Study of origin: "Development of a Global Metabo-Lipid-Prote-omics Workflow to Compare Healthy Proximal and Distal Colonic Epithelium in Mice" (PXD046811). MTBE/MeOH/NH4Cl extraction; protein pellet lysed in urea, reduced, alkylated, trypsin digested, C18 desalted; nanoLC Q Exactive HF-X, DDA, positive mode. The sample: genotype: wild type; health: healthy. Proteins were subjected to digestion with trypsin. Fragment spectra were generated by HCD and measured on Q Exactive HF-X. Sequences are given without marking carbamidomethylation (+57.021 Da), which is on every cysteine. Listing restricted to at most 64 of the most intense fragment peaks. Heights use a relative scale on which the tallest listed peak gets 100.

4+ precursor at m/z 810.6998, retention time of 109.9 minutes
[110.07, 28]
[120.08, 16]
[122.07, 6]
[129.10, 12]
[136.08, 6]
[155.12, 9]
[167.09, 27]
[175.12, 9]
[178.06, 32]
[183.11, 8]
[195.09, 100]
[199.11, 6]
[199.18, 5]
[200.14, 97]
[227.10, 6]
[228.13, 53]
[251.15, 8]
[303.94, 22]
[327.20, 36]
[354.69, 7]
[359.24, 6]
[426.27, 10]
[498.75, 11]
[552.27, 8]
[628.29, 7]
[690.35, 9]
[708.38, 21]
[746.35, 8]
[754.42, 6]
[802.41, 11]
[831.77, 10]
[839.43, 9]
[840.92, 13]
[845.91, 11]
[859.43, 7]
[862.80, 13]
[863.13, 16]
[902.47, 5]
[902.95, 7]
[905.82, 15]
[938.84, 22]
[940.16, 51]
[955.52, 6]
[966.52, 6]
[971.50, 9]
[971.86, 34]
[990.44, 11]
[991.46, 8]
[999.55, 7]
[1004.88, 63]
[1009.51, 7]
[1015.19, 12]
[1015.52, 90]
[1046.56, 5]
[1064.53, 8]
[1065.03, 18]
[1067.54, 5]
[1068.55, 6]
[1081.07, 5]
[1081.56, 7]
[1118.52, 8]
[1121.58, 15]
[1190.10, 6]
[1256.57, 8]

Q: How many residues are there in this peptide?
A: The peptide has 29 residues.

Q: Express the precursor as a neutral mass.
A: 3238.770 Da, from (m/z − 1.00728) × 4.

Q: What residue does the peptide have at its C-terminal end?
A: That is arginine (R).

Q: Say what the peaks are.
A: 110.07: H immonium; 120.08: F immonium; 136.08: Y immonium; 175.12: y1; 200.14: a2; 228.13: b2; 327.20: b3; 354.69: y6 2+; 359.24: y3; 426.27: b4; 708.38: y6; 802.41: y14 2+; 839.43: y7; 845.91: y15 2+; 862.80: y23 3+; 902.47: y16 2+; 905.82: y24 3+; 938.84: y25 3+; 971.86: y26 3+; 1004.88: y27 3+; 1067.54: y9; 1081.07: y19 2+

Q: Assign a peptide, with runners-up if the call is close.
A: NIVVVEGVRIPFLLSGTSYKDLMPHDLAR (high)